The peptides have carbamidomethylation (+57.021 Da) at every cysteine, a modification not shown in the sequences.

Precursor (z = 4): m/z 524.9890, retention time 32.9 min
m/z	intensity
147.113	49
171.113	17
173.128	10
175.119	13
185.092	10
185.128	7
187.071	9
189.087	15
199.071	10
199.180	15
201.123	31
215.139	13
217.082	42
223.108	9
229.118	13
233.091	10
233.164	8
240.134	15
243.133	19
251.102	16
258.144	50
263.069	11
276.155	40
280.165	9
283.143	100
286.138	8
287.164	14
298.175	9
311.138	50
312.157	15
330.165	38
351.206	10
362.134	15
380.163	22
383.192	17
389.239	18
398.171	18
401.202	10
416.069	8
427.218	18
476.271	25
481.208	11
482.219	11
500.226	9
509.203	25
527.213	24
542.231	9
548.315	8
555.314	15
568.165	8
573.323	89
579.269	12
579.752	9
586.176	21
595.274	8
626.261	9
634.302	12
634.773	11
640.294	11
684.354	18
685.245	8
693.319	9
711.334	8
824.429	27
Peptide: FYSELAVEGLM(ox)DEPSLEK, carrying an aluminium ion in place of three protons (+23.958 Da) at an undetermined site (90%)
Species: Acetivibrio thermocellus; Measured neutral mass: 2095.927 Da
Marked peaks: {"147.11": "y_1", "171.11": "int. AV", "173.13": "int. SL-CO", "185.09": "int. PS", "185.13": "int. LA", "187.07": "int. EG", "189.09": "int. SE-CO", "199.07": "int. SE-H2O", "201.12": "int. SL", "215.14": "int. EL-CO", "217.08": "int. SE", "223.11": "int. YS-CO", "229.12": "int. VE", "233.09": "int. YS-H2O", "243.13": "int. EL", "251.10": "int. YS", "258.14": "y_2-H2O", "276.16": "y_2", "280.17": "int. PSL-H2O", "283.14": "a_2", "286.14": "int. VEG", "287.16": "y_5^2", "298.18": "int. PSL", "311.14": "b_2", "312.16": "int. SEL-H2O", "330.17": "int. SEL", "380.16": "b_3-H2O", "389.24": "y_3", "398.17": "b_3", "401.20": "int. SELA", "416.07": "int. M(ox)D(al)E", "427.22": "int. EPSL", "476.27": "y_4", "509.20": "b_4-H2O", "527.21": "b_4", "542.23": "y_9-H2O^2", "555.31": "y_5-H2O", "573.32": "y_5", "579.75": "y_10^2", "640.29": "b_5", "684.35": "y_6-H2O", "693.32": "b_6-H2O", "711.33": "b_6"}

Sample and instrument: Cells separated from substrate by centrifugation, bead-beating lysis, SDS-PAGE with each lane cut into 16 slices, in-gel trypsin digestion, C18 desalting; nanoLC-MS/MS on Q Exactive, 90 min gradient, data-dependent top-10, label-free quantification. Recorded for this sample: organism: SEM1b microbial consortium (Ruminiclostridium thermocellum, Coprothermobacter proteolyticus, Methanothermobacter thermautotrophicus and others); material: cells from culture; medium: spruce cellulose medium; time: 18 h. Proteins were cut into peptides with trypsin. Fragmentation: HCD; instrument: Q Exactive.